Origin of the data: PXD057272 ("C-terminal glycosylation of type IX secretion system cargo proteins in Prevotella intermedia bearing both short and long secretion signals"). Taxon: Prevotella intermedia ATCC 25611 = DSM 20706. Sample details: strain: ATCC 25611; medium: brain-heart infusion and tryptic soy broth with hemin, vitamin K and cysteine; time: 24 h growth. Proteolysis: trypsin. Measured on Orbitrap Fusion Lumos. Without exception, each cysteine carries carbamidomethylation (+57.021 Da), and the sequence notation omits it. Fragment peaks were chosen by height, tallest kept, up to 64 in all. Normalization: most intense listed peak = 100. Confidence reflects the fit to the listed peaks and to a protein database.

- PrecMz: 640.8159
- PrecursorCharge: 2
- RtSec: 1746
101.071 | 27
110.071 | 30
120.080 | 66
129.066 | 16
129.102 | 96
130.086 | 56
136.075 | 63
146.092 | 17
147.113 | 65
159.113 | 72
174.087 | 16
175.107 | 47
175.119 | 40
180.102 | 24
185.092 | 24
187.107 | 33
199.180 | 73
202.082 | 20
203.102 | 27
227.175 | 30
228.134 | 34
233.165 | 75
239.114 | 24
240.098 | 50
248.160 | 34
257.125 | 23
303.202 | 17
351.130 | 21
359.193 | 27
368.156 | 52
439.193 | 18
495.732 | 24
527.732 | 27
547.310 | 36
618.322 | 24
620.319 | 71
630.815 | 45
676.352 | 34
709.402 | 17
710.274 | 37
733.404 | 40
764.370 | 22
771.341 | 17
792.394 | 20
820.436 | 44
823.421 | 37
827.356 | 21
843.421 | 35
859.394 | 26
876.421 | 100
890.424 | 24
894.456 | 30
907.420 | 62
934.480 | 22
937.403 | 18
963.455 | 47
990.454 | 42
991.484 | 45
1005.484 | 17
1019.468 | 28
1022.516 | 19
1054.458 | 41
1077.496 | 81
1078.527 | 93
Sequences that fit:
#1 TTSGNSITNMVR - 99%
Molecular formula: C50H89N17O20S | Calculated monoisotopic mass: 1279.6190 Da | Matched intensity: 18% | Backbone bonds with an ion: 7 of 11 | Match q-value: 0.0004 | Residues the ladder does not order: T8-V11
Explained peaks: a2 175.107, y1 175.119, b2-H2O 185.092, b2 203.102, y5 620.319, y6 733.404, y7 820.436, y8 934.480, y9 991.484, y10 1078.527
Probably mixed in: QQQAFEGLETK (2+), giving y1 147.113, y2 248.160, b2 257.125, y5 547.310, y6 676.352, y7 823.421, y8 894.456, y9 1022.516